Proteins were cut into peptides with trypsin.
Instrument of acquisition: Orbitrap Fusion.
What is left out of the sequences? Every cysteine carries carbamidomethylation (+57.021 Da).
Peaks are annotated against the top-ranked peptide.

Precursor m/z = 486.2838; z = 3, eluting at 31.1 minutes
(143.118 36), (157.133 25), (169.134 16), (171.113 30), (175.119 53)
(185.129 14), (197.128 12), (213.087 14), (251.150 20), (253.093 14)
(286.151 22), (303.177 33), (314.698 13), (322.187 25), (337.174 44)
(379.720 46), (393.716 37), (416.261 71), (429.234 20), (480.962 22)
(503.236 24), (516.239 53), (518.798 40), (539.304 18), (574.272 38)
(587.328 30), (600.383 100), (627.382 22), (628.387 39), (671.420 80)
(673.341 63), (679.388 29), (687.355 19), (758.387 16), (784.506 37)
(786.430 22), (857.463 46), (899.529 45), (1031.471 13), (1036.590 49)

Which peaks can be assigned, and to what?
143.118 → a(2)
157.133 → AL-CO internal
171.113 → b(2)
175.119 → y(1)
185.129 → AL internal
251.150 → LH internal
253.093 → HD internal
286.151 → y(2)-NH3
303.177 → y(2)
322.187 → ALH internal
337.174 → b(6)^2
393.716 → b(7)^2
416.261 → y(3)
429.234 → b(8)^2
503.236 → LHHD internal
518.798 → y(9)^2
587.328 → y(10)^2
600.383 → y(5)
671.420 → y(6)
673.341 → b(6)
679.388 → y(12)^2
784.506 → y(7)
786.430 → b(7)
857.463 → b(8)
899.529 → y(8)
1036.590 → y(9)

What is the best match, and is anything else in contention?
{"VALHHDLALALQR": "99%"}

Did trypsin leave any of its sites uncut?
No.

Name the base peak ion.
That's y(5) at m/z 600.383, in other words the last 5 residues (LALQR), charge 1+.